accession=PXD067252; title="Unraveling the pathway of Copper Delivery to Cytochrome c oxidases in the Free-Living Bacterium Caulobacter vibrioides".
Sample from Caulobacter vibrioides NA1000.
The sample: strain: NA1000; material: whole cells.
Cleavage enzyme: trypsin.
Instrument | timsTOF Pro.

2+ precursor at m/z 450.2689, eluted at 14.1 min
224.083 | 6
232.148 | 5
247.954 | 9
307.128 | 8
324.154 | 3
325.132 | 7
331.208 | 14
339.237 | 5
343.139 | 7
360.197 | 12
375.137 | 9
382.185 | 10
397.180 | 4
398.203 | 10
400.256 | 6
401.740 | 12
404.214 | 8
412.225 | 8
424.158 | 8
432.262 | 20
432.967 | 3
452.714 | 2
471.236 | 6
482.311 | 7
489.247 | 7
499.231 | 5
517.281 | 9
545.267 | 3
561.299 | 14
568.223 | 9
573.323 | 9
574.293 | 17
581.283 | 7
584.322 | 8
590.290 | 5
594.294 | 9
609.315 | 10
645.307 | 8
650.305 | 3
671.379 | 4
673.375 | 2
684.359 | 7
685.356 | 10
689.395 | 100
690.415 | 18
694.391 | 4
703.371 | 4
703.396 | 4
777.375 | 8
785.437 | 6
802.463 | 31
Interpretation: PLKETVGR
Est. probability: 99%
Formula: C39H70N12O12 | Precursor mass error: -0.4 ppm | Bonds covered: 5 of 7 | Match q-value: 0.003 | Source protein: histidine kinase (phoR, A0A0H3C6G0) | Species: Caulobacter vibrioides | Measured neutral mass: 898.523 Da | Residues the ladder does not order: V6-R8
Annotation: 331.208 y3, 339.237 b3, 401.740 y7²⁺, 432.262 y4, 561.299 y5, 671.379 y6-H2O, 689.395 y6, 785.437 y7-NH3, 802.463 y7